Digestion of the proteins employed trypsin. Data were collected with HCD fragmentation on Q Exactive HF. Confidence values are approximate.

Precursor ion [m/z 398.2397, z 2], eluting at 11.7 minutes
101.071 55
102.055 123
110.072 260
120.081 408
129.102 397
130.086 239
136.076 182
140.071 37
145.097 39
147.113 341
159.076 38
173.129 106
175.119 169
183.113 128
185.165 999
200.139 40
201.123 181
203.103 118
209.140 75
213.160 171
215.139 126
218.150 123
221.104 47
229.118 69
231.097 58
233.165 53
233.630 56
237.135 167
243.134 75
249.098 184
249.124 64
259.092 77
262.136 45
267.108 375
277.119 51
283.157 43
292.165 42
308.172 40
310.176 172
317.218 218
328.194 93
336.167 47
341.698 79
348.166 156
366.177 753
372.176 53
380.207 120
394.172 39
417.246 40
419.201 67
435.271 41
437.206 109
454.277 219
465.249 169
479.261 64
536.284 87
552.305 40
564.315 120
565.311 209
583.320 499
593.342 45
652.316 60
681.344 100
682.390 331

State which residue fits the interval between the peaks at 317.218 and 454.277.
The difference is 137.059, which corresponds to histidine (H), residue mass 137.059.

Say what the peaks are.
- y1, 147.113
- y2, 218.150
- y3, 317.218
- y4, 454.277
- y6, 682.390
- y6++, 341.698
- b2, 243.134
- b4, 479.261
- y1-H2O, 129.102
- y1-NH3, 130.086
- y2-H2O, 200.139
- y2-NH3, 201.123
- a2, 215.139
- internal HVA, 308.172
- internal EVH-H2O, 348.166
- internal EVH, 366.177
- internal EVHV, 465.249
- E immonium, 102.055
- H immonium, 110.072

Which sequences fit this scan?
LEVHVAK
Match probability: 0.99
Not ruled out: none close

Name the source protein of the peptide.
RNA exonuclease 3 (REX3, Q12090), residues 52 to 58.

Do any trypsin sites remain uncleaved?
Missed sites: 0.

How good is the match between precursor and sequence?
The m/z should be 398.2398 in theory, so the error is -0.2 ppm.

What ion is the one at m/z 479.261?
It is b4 at m/z 479.261: the first 4 residues (LEVH), charge 1+.